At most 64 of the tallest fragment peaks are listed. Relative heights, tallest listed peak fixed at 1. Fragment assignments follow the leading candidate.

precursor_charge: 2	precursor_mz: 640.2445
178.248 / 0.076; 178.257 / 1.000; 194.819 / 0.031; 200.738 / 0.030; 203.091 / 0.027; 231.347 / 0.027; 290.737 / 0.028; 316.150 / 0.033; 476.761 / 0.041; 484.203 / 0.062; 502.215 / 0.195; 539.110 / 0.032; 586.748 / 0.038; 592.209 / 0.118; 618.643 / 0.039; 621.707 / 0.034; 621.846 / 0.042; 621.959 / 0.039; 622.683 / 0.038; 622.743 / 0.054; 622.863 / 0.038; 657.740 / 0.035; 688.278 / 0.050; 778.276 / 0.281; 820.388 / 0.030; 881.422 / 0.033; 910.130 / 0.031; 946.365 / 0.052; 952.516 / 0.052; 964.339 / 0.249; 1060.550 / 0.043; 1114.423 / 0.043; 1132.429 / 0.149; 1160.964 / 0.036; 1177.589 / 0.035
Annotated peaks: 778.276 is y7+ | 964.339 is y9+ | 502.215 is b5+ | 1132.429 is b11+ | 592.209 is y5+ | 484.203 is b5-H2O+ | 946.365 is b9+ | 688.278 is b7+ | 1114.423 is b11-H2O+ | 316.150 is b3+
Putative peptide: SVEGEGEEEGEE [fairly high, 90%]
Elemental formula: C49H74N12O28; Calculated mass: 1278.4735 Da; Precursor mass error: +0.7 ppm; Intensity explained: 39%; Bond coverage: 5 of 11; Observed mass: 1278.474 Da; Residues the ladder does not order: S1-E3, G4-E5, G6-E7, G10-E11

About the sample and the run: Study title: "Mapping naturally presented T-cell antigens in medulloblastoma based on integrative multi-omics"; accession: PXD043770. The material is from Homo sapiens. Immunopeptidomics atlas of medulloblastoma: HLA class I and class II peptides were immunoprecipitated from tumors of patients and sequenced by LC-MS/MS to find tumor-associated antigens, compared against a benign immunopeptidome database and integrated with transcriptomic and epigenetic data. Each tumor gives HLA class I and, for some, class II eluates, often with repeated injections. Recorded for this sample: material: brain tumor tissue; clinical group: medulloblastoma; extract: HLA class I immunoprecipitation (W6/32). The spectra come from peptides that were not subjected to protease digestion. Measured on Orbitrap Fusion Lumos (CID).